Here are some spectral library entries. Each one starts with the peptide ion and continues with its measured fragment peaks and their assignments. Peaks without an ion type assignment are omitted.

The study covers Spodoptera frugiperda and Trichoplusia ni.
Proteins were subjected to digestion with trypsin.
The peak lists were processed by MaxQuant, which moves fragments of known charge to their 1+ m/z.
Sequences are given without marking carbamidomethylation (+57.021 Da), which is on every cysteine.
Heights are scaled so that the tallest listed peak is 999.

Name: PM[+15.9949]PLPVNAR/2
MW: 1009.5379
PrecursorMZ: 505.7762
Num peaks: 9
175.119 40 y1
181.097 79 b2-CH4SO
217.101 54 a2
245.096 296 b2
425.252 19 y8-CH4SO(2+)
457.246 33 y8(2+)
556.321 188 y5
669.410 19 y6
766.458 999 y7
Certainty: 0.95